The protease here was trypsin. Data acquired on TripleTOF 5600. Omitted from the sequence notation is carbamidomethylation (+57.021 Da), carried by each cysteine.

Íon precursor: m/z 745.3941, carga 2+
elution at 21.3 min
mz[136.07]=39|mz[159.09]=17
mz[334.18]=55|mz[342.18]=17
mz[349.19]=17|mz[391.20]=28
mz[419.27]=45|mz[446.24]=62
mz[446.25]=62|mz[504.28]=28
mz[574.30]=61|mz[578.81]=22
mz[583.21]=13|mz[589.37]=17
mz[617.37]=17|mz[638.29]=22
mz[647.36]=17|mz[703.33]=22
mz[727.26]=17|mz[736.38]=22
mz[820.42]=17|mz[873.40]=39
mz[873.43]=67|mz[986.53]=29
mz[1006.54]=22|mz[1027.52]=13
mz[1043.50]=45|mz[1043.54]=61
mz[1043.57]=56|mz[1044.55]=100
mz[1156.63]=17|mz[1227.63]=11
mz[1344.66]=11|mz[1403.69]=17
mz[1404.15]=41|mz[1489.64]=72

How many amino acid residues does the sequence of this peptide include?
15 residues long.

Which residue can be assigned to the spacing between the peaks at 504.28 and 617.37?
Gap of 113.09 observed, consistent with residue mass 113.08 for leucine or isoleucine (L/I).

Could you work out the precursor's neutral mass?
The m/z less the proton mass (1.00728), all multiplied by 2, is 1488.774 Da.

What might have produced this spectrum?
LGYIGLGNQGAPMAK (prob. 99%)

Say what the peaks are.
immonium Y at 136.07, b3 at 334.18, int(GLGN) at 342.18, y3 at 349.19, y4 at 446.24, b5 at 504.28, y6 at 574.30, y12++ at 578.81, a6 at 589.37, b6 at 617.37, precursor-H2O++ at 736.38, y9 at 873.43, y10 at 986.53, b11-NH3 at 1027.52, y11 at 1043.54, b11 at 1044.55, y12 at 1156.63